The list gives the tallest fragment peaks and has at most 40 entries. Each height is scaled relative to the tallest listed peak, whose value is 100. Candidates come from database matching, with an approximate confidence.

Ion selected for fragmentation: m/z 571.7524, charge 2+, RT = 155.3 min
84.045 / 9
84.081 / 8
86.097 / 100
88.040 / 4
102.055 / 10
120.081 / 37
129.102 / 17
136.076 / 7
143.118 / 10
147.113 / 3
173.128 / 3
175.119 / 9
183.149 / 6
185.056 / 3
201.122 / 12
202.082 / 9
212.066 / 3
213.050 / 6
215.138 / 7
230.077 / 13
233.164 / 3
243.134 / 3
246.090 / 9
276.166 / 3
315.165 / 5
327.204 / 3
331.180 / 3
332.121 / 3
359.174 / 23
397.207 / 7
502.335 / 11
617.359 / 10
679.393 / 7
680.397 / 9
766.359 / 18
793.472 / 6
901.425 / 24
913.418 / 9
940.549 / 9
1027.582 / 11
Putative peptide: DNFC[Methylthio]DLLTR (99%)
Molecular formula: C47H75N13O16S2; Calculated monoisotopic mass: 1141.4896 Da; Intensity explained: 53%; Bonds covered: 6 of 8; Protein: AP-1 complex subunit gamma-1 (APL4, Q12028); Taxon: Saccharomyces cerevisiae; Precursor neutral mass: 1141.490 Da; Residues the ladder does not order: D1-N2
Fragment assignments:
86.097,imm(L/I)
120.081,imm(F)
766.359,y6
230.077,b2
502.335,y4
617.359,y5
913.418,y7
175.119,y1
202.082,a2
215.138,LT internal
213.050,b2-17
88.040,a1
276.166,y2
212.066,b2-18

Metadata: The sample was obtained from Saccharomyces cerevisiae. Sample conditions: material: whole cell lysate, affinity pulldown eluate; medium: YPD; time: mid-exponential phase. The proteins were cleaved with trypsin. MS instrument: Q Exactive.